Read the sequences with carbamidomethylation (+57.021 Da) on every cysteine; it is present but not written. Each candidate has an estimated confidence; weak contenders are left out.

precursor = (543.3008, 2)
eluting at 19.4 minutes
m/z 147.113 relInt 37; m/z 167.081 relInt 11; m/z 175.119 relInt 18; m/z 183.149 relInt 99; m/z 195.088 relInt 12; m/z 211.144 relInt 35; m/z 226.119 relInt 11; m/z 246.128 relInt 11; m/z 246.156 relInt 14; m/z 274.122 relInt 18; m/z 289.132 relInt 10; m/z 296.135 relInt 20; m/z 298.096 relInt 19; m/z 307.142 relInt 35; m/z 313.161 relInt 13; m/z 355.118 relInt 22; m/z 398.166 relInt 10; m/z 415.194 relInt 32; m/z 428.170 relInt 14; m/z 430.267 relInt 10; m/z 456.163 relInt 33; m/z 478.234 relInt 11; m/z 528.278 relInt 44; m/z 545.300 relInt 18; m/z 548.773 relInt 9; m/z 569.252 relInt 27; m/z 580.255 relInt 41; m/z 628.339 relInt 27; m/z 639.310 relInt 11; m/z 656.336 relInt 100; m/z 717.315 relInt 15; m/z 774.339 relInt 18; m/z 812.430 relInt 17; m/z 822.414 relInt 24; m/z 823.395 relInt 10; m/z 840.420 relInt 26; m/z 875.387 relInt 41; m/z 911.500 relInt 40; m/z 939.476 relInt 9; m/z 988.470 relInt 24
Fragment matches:
147.113  y1
398.166  b3-NH3
415.194  b3
430.267  y4
528.278  b4
628.339  a5
639.310  b5-NH3
656.336  b5
812.430  a7
822.414  b7-H2O
823.395  b7-NH3
840.420  b7
Leading candidate: REELQPSVK
Chance of being right: 99%
Formula: C46H80N14O16
Monoisotopic mass: 1084.5877 Da
Mass error: -0.6 ppm
Matched intensity: 35%
Cleavages seen: 5 of 8
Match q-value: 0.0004
Species: Madurella mycetomatis
Measured neutral mass: 1084.587 Da
Probably co-isolated: PLTGHCLCK (2+), giving b2 211.144, y2 307.142, y4 580.255, y5 717.315, y6 774.339, y7 875.387, y8 988.470

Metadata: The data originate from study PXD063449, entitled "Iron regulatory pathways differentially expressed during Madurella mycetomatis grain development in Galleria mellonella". This sample is of Madurella mycetomatis origin. Experimental condition: strain: MM55; material: mycelia; treatment: iron limitation; time: 7 days; medium: iron-deplete yeast nitrogen base with glucose and glutamine, pH 6.5; extract: SDS lysate, FASP tryptic digest. Proteins were subjected to digestion with trypsin. Which instrument and fragmentation? Q Exactive and HCD.